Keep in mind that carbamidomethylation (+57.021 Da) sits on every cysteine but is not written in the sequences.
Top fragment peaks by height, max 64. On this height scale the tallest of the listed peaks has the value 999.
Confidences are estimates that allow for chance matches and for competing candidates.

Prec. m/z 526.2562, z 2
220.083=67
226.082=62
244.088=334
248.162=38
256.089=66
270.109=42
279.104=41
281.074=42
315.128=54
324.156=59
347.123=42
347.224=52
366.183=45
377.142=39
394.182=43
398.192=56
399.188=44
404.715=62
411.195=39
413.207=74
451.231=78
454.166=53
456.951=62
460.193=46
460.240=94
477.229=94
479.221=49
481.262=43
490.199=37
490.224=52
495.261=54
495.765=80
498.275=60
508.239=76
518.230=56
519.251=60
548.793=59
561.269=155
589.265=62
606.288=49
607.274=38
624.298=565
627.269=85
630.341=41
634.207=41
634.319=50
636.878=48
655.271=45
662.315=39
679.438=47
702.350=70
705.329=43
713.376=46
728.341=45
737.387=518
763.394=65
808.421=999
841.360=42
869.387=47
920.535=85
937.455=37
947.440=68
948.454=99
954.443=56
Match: NEALFNDTK
Confidence: 99%
Chemical formula: C45H70N12O17
Precursor mass error: -0.3 ppm
Share of listed intensity explained: 50%
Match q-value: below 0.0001
Peak annotations: {"808.421": "y7", "624.298": "y5", "737.387": "y6", "244.088": "b2", "477.229": "y4", "226.082": "b2-H2O", "404.715": "y7(2+)", "315.128": "b3", "606.288": "y5-H2O", "377.142": "int FND", "411.195": "b4-NH3", "248.162": "y2", "607.274": "y5-NH3", "937.455": "y8"}

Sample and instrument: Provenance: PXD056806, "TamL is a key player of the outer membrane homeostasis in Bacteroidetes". The sample is from Flavobacterium johnsoniae. The sample: medium: CYE medium. Digestion protease: trypsin. Instrument of acquisition: timsTOF Pro.